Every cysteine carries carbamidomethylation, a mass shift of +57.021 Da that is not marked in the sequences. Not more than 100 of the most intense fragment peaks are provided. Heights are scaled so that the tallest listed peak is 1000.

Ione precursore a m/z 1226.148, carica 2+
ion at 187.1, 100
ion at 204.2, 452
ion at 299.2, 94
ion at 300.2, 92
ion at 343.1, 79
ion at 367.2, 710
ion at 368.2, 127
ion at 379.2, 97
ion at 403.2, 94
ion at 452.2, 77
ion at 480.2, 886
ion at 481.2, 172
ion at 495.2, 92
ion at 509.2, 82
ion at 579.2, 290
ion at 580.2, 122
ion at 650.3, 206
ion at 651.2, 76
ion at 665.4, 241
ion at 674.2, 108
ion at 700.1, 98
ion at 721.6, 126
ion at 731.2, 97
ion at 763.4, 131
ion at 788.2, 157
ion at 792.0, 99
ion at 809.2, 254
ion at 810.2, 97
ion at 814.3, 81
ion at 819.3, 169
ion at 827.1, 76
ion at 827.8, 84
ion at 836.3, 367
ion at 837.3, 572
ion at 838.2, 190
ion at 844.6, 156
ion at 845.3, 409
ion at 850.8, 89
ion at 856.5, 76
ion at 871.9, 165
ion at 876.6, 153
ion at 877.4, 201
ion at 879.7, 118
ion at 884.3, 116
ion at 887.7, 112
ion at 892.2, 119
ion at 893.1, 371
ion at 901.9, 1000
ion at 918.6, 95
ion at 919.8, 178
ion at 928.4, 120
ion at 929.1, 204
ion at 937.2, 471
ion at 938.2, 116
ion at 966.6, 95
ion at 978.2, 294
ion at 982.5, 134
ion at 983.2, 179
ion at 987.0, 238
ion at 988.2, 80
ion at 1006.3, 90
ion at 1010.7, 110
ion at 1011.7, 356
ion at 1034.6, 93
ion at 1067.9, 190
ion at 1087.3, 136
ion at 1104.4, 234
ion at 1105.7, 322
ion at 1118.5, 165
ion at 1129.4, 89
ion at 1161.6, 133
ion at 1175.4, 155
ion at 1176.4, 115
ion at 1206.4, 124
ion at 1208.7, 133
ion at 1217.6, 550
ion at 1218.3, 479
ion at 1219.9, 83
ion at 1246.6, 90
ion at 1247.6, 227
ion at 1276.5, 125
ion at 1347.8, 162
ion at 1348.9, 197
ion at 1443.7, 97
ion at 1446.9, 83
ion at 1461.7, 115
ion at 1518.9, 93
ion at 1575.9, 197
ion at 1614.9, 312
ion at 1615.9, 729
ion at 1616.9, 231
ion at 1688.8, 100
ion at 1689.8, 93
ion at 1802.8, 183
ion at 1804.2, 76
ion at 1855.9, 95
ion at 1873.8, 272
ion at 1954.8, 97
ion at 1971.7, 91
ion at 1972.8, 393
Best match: ESTLGPDHPAVAATLNNLAVLYGK
Match confidence: 99%
Other possibilities: nothing close
Modified residues: none
Formula: C109H175N29O35
Calculated monoisotopic mass: 2450.2805 Da
Bond coverage: 15 of 23
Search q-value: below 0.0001
Protein match: Kinesin light chain 4 (KLC4, Q9NSK0)
Protein positions: 284-307
Order not fixed by the main ion series: S2-G5, P6-D7, P9-A10, T14-N16, G23-K24
Labelled peaks:
y_2-NH3	187.1
y_2	204.2
y_3	367.2
y_3 isotope	368.2
a_4	403.2
y_4	480.2
y_4 isotope	481.2
y_5	579.2
y_5 isotope	580.2
y_6	650.3
y_6 isotope	651.2
b_14^2+ or y_13^2+	674.2
b_7	700.1
y_7	763.4
a_8	809.2
b_8-H2O	819.3
b_8	837.3
b_8 isotope	838.2
b_17^2+	845.3
y_17^2+	876.6
y_8	877.4
b_18^2+	901.9
b_19^2+	937.2
y_19^2+	982.5
b_11 or y_10	1104.4
y_23^2+	1161.6
b_12	1175.4
b_12 isotope	1176.4
precursor-H2O^2+	1217.6
b_13	1246.6
y_12	1276.5
y_13	1347.8
y_14	1446.9
y_16	1614.9
b_17	1688.8
b_17 isotope	1689.8
b_19-NH3	1855.9

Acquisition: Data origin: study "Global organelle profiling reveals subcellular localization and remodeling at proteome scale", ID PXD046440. Species in the dataset: Homo sapiens and Human coronavirus OC43. Proteins were subjected to digestion with trypsin. Mass spectrometer Orbitrap Fusion Lumos, fragmentation HCD. Fragment m/z values are accurate only to about 0.5.